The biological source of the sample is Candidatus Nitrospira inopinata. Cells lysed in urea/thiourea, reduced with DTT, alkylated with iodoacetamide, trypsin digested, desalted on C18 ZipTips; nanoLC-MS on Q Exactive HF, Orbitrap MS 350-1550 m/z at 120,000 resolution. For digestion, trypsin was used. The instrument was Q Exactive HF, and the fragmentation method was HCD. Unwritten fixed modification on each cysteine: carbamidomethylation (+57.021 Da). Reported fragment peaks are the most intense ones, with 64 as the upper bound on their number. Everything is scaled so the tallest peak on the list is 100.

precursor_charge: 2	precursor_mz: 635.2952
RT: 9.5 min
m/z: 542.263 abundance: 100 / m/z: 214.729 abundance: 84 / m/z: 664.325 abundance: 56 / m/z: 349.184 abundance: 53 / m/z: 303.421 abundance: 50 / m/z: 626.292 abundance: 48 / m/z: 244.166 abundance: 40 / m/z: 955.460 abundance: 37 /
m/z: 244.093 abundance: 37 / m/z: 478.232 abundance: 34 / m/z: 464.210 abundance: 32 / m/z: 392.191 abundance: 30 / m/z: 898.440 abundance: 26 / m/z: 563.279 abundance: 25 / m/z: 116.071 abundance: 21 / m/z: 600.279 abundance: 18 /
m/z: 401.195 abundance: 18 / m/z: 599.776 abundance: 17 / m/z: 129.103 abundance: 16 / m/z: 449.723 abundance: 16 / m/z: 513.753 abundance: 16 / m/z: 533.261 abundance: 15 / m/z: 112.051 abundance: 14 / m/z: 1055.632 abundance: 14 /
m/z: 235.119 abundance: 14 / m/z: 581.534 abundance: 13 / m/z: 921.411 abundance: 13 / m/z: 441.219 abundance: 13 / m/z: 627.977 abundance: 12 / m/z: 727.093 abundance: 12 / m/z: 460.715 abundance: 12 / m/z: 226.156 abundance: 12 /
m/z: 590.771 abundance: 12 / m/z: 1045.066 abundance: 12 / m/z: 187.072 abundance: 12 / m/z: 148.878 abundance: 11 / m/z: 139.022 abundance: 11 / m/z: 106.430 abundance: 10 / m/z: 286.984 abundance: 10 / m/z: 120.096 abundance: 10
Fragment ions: {"187.072": "b2", "235.119": "PH internal", "244.093": "b3", "349.184": "y3", "392.191": "y7-H2O 2+", "401.195": "y7 2+", "449.723": "y8 2+", "464.210": "y4", "478.232": "y9 2+", "513.753": "y10 2+", "533.261": "y11-H2O 2+", "542.263": "y11 2+", "563.279": "y5", "590.771": "y12-H2O 2+", "599.776": "y12 2+", "600.279": "y12 2+ isotope", "626.292": "p-H2O 2+", "664.325": "y6", "898.440": "y8", "921.411": "b10", "955.460": "y9"}
Interpretation: ADGAGPHTVDSSR - 99%
Modified residues: none; Intensity explained: 62%; Cleavages seen: 10 of 12; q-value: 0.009; Protein match: Heme-binding protein (NITINOP_2709, A0A0S4KT87); Protein's organism: Candidatus Nitrospira; Precursor neutral mass: 1268.576 Da; Stretches of unproven order: S11-R13